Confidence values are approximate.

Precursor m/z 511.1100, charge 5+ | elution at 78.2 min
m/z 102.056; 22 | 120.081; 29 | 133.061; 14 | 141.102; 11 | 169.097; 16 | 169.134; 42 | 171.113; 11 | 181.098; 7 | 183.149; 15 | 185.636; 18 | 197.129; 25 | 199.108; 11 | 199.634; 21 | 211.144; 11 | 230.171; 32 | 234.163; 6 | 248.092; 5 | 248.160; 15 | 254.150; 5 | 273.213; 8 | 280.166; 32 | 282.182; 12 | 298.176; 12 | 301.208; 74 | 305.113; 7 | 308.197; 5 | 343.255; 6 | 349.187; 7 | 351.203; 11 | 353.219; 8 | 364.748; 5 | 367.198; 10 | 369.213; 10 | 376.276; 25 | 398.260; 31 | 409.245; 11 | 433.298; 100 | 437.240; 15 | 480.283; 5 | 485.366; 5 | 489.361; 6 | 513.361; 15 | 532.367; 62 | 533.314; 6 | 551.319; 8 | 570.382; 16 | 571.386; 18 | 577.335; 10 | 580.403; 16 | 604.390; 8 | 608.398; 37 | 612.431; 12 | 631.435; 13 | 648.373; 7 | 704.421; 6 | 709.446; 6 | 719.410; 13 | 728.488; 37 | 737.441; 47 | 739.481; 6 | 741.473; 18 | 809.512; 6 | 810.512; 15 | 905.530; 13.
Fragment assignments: y(1) +K(tmt) (376.276); y(2) +G (433.298); y(3) +V (532.367); y(4) +V (631.435); y(5) +P (728.488); y(5)²⁺ (364.748); b(1) +(tmt)-A (301.208); b(2) +P (398.260); b(4) +PI (608.398); b(5) +E (737.441); b(7) +PA (905.530); a(1) (273.213); a(4) (580.403); a(5) (709.446); internal PA-CO (141.102); internal PA (169.097); internal PV-CO (169.134); internal PT-CO (171.113); internal PT-H2O (181.098); internal PI-CO (183.149); internal PV (197.129); internal PT (199.108); internal PI (211.144); internal PVT-H2O (280.166); internal PIA (282.182); internal PVT (298.176); internal PPI (308.197); internal PIAA (353.219); internal PAPT (367.198); internal APVT (369.213); internal PTPI (409.245); internal PPIE (437.240); internal PTPIA (480.283); internal PTPIAA (551.319); internal PAPTPI (577.335); imm. E (102.056); whole tag (230.171)
Suggested sequence: (tmt)-APPIEPAPTPIAAPVTAPVVGK(tmt) - very likely, 90%
PTMs: a TMT 6/10/11-plex tag on the N-terminus and a TMT 6/10/11-plex tag on K22
Precursor error: -2.1 ppm
Matched intensity: 73%
Bond coverage: 10 of 21
Protein match: Titin (Ttn, A2ASS6)
Organism: Mus musculus
Order not fixed by the main ion series: P3-I4, P6-A7, P8-A17

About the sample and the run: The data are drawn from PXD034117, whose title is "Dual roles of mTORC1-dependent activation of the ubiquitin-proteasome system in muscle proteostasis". Sample origin: Mus musculus. Sample conditions: material: skeletal muscle. Proteins were cut into peptides with trypsin. Acquisition instrument: Q Exactive HF.